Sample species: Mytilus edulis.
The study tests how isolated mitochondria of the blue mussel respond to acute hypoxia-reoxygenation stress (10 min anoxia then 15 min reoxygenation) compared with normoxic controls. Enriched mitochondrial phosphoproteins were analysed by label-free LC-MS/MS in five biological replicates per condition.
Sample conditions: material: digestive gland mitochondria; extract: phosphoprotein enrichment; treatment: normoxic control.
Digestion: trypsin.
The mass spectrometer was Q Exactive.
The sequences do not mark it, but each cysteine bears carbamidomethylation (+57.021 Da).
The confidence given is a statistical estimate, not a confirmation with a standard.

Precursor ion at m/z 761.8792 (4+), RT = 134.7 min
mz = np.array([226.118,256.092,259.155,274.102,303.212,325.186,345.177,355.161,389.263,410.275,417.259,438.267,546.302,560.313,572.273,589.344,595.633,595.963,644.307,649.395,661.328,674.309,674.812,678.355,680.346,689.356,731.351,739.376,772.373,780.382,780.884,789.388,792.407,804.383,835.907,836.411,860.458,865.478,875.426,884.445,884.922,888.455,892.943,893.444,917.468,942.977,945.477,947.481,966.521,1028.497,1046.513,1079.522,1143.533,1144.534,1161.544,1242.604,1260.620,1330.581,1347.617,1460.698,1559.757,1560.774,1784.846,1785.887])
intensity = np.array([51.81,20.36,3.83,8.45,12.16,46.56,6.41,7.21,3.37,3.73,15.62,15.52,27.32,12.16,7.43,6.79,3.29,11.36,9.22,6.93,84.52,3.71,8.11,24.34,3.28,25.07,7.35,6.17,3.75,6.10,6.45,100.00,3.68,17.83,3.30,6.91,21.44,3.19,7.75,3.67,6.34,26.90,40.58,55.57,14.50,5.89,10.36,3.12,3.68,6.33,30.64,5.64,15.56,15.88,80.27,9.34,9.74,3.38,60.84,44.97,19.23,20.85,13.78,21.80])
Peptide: RFLEDQVGTDVPQVIWDELDEQEKR
Certainty: 0.99
Modified residues: none
Chemical formula: C133H206N36O46
Monoisotopic mass: 3043.4887 Da
Precursor error: -0.3 ppm
Cleavages seen: 17 of 24
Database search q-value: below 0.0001
Protein match: phosphoenolpyruvate carboxykinase (GTP) (MEDL_62370, A0A8S3UYT5)
Residues: 617-641
Neutral mass: 3043.488 Da
Residues whose order the peaks leave open: R1-L3, P12-Q13, W16-E18, Q22-E23, K24-R25
Peak assignments: 303.212 = y2+; 560.313 = y4+; 689.356 = y5+; 345.177 = y5++; 804.383 = y6+; 917.468 = y7+; 1347.617 = y10+; 674.309 = y10++; 1460.698 = y11+; 1559.757 = y12+; 780.382 = y12++; 892.943 = y14++; 595.633 = y14+++; 417.259 = b3+; 546.302 = b4+; 661.328 = b5+; 789.388 = b6+; 888.455 = b7+; 945.477 = b8+; 1046.513 = b9+; 1161.544 = b10+; 1260.620 = b11+; 1330.581 = y10-NH3+; 835.907 = y13-NH3++; 644.307 = b5-NH3+; 1028.497 = b9-H2O+; 1143.533 = b10-H2O+; 1144.534 = b10-NH3+; 572.273 = b10-H2O++; 1242.604 = b11-H2O+; 389.263 = a3+; 860.458 = a7+; 226.118 = internal-PQ; 256.092 = internal-GTD-H2O; 274.102 = internal-GTD; 325.186 = internal-VPQ; 438.267 = internal-PQVI; 739.376 = internal-PQVIWD; 780.884 = y12++ isotope; 893.444 = y14++ isotope; 1560.774 = y12+ isotope